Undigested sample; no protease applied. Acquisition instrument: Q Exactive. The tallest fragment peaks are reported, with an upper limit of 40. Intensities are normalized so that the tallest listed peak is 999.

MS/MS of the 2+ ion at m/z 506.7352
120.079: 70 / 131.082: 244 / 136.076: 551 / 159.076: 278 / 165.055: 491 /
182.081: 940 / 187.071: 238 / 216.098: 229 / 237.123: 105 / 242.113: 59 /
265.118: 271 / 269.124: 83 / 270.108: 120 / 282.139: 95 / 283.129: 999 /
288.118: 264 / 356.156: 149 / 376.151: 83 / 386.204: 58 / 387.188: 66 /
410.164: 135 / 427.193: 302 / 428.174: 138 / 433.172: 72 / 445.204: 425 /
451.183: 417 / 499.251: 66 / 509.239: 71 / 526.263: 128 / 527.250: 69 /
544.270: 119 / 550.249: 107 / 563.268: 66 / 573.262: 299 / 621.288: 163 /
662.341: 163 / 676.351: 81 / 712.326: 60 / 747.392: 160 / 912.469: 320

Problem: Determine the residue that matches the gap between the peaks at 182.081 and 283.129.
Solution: A difference of 101.048 is observed; it matches threonine (T), residue mass 101.048.

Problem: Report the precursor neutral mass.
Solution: A neutral mass of 1011.456 Da follows from (m/z − 1.00728) × 2.

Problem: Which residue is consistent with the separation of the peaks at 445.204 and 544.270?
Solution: The distance between the peaks is 99.066, which fits the residue mass of valine (V), 99.068.

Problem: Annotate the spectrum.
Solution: 182.081 [y1], 283.129 [y2], 159.076 [b2], 445.204 [b5], 544.270 [b6], 265.118 [y2-18], 451.183 [y4-18], 550.249 [y5-18], 621.288 [y6-18], 356.156 [b4-18], 427.193 [b5-18], 428.174 [b5-17], 526.263 [b6-18], 527.250 [b6-17], 712.326 [b8-18], 131.082 [a2], 187.071 [GE internal], 216.098 [SQ internal], 270.108 [GET-18 internal], 288.118 [GET internal], 386.204 [SQAV internal], 387.188 [VGET internal], 136.076 [Y immonium]

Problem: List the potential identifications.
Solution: SASQAVGETY
Reliability: confident
Close rivals: -

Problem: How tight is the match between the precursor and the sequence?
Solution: The m/z should be 506.7327 in theory, so the error is +4.9 ppm.

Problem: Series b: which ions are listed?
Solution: b2, b5 and b6.

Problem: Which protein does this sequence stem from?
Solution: Sterol regulatory element-binding protein 2 (SREBF2, Q12772), residues 992 to 1001.

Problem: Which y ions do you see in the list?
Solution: y1 and y2.